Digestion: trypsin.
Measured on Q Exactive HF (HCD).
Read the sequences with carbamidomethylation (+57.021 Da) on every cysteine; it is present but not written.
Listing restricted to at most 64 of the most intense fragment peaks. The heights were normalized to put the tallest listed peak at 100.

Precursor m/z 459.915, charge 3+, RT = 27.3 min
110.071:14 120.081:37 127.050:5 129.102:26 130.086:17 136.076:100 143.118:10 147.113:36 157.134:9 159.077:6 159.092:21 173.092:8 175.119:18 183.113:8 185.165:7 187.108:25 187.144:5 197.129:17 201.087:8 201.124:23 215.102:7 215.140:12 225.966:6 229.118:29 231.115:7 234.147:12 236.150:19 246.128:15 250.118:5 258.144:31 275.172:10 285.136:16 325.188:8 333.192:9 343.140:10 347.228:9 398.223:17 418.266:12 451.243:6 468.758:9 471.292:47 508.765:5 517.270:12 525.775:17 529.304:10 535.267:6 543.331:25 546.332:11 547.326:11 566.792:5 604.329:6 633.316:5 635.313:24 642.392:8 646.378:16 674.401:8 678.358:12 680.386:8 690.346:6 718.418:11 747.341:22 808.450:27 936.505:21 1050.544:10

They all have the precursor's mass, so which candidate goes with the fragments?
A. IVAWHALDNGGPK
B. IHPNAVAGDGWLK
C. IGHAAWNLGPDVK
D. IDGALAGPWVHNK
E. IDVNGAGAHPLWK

The answer is E.

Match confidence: 99%
Annotated peaks: immonium H (110.071) | y1-H2O (129.102) | y1-NH3 (130.086) | y1 (147.113) | immonium W (159.092) | a2 (201.124) | b2 (229.118) | y2 (333.192) | y9^2+ (468.758) | y10-NH3^2+ (517.270) | y10^2+ (525.775) | y4 (543.331) | y11-NH3^2+ (566.792) | y5 (680.386) | y7 (808.450) | y9 (936.505) | y10 (1050.544)